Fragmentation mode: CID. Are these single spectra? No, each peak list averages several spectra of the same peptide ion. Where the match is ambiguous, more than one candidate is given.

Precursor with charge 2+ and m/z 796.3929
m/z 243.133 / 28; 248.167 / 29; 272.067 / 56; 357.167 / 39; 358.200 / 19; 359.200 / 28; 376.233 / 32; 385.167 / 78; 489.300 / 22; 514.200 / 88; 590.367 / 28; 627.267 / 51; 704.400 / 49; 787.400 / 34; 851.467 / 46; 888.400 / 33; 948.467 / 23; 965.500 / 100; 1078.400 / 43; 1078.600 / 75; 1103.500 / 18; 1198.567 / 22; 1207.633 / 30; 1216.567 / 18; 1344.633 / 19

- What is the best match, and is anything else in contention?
  C[Pyro-carbamidomethyl]QLEINFNTLQTK
Estimated probability: 0.99

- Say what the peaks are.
  y2 (248.17), y3 (376.23), y4 (489.30), y5 (590.37), y6 (704.40), y7 (851.47), y8 (965.50), y9 (1078.60), y10 (1207.63), b2 (272.07), b3 (385.17), b4 (514.20), b5 (627.27), b7 (888.40), b9 (1103.50), b10 (1216.57), b11 (1344.63), y3-H2O (358.20), y3-NH3 (359.20), y8-NH3 (948.47), b10-H2O (1198.57), a3 (357.17), precursor-H2O^2+ (787.40), int. LE (243.13)

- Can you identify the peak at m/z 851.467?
  Identity of m/z 851.467: y7 - the last 7 residues (FNTLQTK), charge 1+.

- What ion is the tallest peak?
  m/z 965.500: y8, the last 8 residues (NFNTLQTK), charge 1+.

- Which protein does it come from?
  Alpha-actinin-1 (Actn1, Q9Z1P2), residues 332 to 344; it is shared, with other genes numbering 1.